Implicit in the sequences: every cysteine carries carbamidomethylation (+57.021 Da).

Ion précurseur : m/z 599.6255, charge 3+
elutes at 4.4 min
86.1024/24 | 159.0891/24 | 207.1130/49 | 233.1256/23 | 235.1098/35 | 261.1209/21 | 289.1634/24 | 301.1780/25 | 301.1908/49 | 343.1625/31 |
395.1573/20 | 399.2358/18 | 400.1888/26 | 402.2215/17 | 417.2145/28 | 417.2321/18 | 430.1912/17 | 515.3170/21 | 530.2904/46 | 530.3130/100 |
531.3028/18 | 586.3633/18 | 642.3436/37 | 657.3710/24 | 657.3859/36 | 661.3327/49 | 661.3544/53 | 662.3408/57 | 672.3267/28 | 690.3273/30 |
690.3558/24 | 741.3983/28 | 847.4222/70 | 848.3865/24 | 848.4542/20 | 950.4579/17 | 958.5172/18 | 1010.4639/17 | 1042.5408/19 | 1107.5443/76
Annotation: 159.09 (imm(W)), 207.11 (a2), 235.11 (b2), 289.16 (y2), 343.16 (int. QDV), 400.19 (y3-NH3), 417.21 (y3), 530.31 (y4), 661.33 (y10²⁺), 661.35 (y5), 672.33 (b6-H2O), 690.36 (b6), 847.42 (y6), 950.46 (b8), 1107.54 (y8)
Candidate sequences:
1. SFLQDVPYWMLQNR (confidence 99%)
PTMs: none
Mass error: -9.4 ppm
Share of listed intensity explained: 50%
Bonds covered: 8 of 13
Cleavage: one end was not made by the enzyme

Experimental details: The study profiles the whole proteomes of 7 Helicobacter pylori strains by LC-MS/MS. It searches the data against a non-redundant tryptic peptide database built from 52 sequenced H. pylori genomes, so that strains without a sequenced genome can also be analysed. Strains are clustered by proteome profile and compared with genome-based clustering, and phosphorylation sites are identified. Sample conditions: organism: Helicobacter pylori. Digestion was done with trypsin.